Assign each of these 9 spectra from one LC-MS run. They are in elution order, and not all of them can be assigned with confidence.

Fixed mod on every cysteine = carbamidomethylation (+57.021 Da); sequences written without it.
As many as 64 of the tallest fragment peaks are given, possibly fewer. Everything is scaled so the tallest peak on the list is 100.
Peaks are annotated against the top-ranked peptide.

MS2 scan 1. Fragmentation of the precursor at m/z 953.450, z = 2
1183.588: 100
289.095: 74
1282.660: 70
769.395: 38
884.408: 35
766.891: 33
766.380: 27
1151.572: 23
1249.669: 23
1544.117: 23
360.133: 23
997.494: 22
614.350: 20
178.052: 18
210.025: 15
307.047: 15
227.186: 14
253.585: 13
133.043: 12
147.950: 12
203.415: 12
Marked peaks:
mz,ion
769.395,y7
884.408,y8
997.494,y9
1183.588,y10
1282.660,y11
289.095,b2
360.133,b3
133.043,a1
Candidates:
1. CQATYVWIDGTGEHLR	90%
Explained intensity: 60% | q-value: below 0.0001 | Species: Caenorhabditis elegans

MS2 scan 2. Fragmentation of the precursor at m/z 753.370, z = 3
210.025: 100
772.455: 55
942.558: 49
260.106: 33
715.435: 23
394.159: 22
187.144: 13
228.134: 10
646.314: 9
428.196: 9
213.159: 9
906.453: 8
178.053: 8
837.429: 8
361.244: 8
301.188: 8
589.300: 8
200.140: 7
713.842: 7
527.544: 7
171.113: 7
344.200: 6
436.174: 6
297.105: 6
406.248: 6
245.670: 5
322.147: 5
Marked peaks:
mz,ion
361.244,y3
715.435,y7
772.455,y8
942.558,y10
260.106,b2
428.196,b4
228.134,internal GIG
Candidates:
1. VCPAPCEGACTLGIGSPAVTIK	90%
Explained intensity: 42% | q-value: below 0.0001 | Species: Caenorhabditis elegans

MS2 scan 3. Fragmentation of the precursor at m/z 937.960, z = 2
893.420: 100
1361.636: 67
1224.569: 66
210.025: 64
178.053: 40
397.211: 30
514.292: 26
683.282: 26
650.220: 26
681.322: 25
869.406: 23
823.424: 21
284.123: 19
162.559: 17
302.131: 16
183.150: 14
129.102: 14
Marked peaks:
mz,ion
683.282,y6
893.420,y8
1224.569,y11
1361.636,y12
681.322,y12^2
302.131,b3
514.292,b5
869.406,b8
129.102,y1-H2O
284.123,b3-H2O
397.211,b4-H2O
Candidates:
1. DVSLVHSMIPLGSCTMK	90%
Explained intensity: 69% | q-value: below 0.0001 | Species: Caenorhabditis elegans

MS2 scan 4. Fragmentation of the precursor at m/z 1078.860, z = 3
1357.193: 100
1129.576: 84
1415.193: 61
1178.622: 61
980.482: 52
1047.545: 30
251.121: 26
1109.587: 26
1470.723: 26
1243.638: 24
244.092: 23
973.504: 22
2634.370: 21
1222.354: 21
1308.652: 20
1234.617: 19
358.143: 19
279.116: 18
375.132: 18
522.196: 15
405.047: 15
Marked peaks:
mz,ion
1109.587,y9
1047.545,y18^2
1178.622,y20^2
1308.652,y22^2
1357.193,y23^2
279.116,b2
522.196,b4
1234.617,y21-NH3^2
251.121,a2
244.092,internal QD
358.143,internal PME
375.132,internal MQD
Candidates:
1. FMQDPMEVYVDDEAKLTLHGLQQHYVK	60%

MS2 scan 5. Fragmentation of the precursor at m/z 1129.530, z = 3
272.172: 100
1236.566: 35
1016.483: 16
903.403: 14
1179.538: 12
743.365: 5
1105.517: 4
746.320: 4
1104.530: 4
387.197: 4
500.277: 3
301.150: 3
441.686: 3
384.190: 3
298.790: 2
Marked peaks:
mz,ion
272.172,y2
387.197,y3
500.277,y4
743.365,y6
903.403,y7
1016.483,y8
1179.538,y9
1236.566,y10
301.150,b3
746.320,b7
1104.530,b21^2
384.190,b4-H2O
Candidates:
1. SNVTESQSGEMLKESSLETLGYICQDIDPR	90%
Explained intensity: 96% | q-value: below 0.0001 | Species: Caenorhabditis elegans

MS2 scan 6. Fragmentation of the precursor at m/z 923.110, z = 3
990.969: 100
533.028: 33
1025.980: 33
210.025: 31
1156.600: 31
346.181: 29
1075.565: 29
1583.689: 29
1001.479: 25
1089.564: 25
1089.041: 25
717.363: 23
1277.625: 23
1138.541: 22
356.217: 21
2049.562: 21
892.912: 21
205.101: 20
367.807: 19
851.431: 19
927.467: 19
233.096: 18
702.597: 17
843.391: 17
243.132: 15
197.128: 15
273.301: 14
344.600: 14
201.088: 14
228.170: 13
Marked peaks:
mz,ion
1001.479,y8
1138.541,y9
1583.689,y13
1025.980,y18^2
233.096,b2
346.181,b3
717.363,b6
205.101,a2
356.217,internal LEI
Candidates:
1. TMLEIEAPVTVCGDIHGQFYDLMK	90%
Explained intensity: 30% | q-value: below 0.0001 | Species: Caenorhabditis elegans

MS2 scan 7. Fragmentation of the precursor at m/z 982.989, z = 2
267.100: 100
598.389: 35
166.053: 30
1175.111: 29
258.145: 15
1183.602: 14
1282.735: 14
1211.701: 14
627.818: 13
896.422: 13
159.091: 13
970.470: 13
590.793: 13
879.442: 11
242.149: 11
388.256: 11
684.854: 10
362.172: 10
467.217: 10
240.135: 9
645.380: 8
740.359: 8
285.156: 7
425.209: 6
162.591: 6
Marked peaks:
mz,ion
166.053,y1
267.100,y2
467.217,y4
896.422,y8
970.470,b9
1183.602,b11
627.818,b12^2
362.172,y3-H2O
240.135,internal KE-H2O
258.145,internal KE
285.156,internal VNA
Candidates:
1. ALKEADNDIVNAIMSLTM[Oxidation]	90%
Explained intensity: 55% | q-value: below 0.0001 | Species: Caenorhabditis elegans

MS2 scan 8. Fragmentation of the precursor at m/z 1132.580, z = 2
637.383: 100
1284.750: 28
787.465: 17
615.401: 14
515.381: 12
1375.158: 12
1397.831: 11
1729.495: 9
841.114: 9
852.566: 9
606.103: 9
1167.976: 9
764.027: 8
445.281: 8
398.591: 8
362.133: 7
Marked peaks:
mz,ion
445.281,y4
787.465,y8
1284.750,y13
1397.831,y14
Candidates:
1. SGETEDTFIADLVVGLATGQIK	60%

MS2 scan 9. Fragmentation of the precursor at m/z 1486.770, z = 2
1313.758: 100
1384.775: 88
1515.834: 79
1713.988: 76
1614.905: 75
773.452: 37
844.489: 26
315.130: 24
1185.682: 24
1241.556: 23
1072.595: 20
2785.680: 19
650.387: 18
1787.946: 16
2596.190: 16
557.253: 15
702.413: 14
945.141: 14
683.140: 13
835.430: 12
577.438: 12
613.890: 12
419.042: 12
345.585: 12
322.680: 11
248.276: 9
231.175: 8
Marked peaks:
mz,ion
702.413,y6
773.452,y7
844.489,y8
1072.595,y10
1185.682,y11
1313.758,y13
1384.775,y14
1515.834,y15
1614.905,y16
1713.988,y17
315.130,b3
557.253,b5
1241.556,b13-H2O
Candidates:
1. AQDIEAGDGTTTVVVMAGALLDAAQNLLSK	90%
Explained intensity: 77% | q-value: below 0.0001 | Species: Caenorhabditis elegans

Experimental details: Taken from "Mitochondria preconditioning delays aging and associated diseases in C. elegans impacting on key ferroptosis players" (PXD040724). The sample derives from Caenorhabditis elegans. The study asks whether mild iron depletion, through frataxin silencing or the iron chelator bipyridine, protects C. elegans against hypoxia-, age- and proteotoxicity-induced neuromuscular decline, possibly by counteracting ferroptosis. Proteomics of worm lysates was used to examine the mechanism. Enzyme used for proteolysis: trypsin. Note that the instrument was Q Exactive.